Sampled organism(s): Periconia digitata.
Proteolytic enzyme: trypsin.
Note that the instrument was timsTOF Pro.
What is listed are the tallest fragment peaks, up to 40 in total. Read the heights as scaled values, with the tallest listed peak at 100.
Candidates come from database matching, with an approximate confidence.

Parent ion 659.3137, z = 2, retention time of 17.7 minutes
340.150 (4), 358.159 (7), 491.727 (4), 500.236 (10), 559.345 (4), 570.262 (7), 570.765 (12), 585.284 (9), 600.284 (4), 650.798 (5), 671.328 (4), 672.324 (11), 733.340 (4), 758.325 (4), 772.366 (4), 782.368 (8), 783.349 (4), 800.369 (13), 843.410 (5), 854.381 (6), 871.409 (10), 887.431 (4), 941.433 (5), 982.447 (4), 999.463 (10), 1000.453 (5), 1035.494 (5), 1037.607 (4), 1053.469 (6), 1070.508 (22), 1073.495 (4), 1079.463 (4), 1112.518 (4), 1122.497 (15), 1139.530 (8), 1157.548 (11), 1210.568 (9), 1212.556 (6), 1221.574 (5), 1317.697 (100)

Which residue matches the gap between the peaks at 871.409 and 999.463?
The gap equals 128.054 and corresponds to glutamine (Q), which has a residue mass of 128.059.

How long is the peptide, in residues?
Residues: 13.

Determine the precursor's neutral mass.
Using (m/z − 1.00728) × 2, the mass is 1316.613 Da.

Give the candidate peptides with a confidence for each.
IEDLNSQAQASAA
Chance of being right: 0.99

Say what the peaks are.
340.150 b3-18 | 358.159 b3 | 500.236 y6-18 | 585.284 b5 | 650.798 prec-17^2 | 672.324 b6 | 733.340 y8 | 782.368 b7-18 | 783.349 b7-17 | 800.369 b7 | 843.410 a8 | 854.381 b8-17 | 871.409 b8 | 982.447 b9-17 | 999.463 b9 | 1053.469 b10-17 | 1070.508 b10 | 1139.530 b11-18 | 1157.548 b11 | 1210.568 b12-18

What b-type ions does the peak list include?
b3, b5, b6, b7, b8, b9, b10 and b11.